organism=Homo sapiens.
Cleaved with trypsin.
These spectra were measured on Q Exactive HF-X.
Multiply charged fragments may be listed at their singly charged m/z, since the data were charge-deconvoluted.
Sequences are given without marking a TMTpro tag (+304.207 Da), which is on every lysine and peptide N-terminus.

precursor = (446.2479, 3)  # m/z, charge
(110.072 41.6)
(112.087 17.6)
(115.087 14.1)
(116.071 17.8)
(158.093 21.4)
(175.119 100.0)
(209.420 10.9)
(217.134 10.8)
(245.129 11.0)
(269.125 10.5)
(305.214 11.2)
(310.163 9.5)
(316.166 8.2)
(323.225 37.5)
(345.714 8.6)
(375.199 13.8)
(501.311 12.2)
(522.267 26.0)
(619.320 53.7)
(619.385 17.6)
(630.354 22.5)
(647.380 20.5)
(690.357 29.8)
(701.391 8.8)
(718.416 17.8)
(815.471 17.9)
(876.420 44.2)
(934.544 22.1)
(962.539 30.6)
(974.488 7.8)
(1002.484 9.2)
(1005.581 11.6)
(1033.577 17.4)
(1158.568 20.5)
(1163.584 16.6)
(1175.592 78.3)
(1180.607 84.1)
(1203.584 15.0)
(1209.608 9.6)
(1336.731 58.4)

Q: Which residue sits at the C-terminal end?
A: Arginine (R)

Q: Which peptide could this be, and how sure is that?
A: RGEAPFAQ(deam)R - 98%

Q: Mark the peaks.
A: {"112.087": "imm. R-17", "158.093": "y1-17", "175.119": "y1", "217.134": "PF-28 internal", "245.129": "PF internal", "305.214": "cleaved tag", "310.163": "y5^2+", "316.166": "APF internal", "375.199": "y3", "501.311": "b2-17", "522.267": "y4", "619.320": "y5", "619.385": "a3", "630.354": "b3-17", "647.380": "b3", "690.357": "y6", "701.391": "b4-17", "718.416": "b4", "815.471": "b5", "876.420": "y8", "934.544": "a6", "962.539": "b6", "1005.581": "a7", "1033.577": "b7", "1336.731": "prec"}

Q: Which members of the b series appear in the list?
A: b3, b4, b5, b6 and b7.

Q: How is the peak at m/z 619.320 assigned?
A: m/z 619.320 is labelled y5, which refers to the last 5 residues (PFAQR), charge 1+.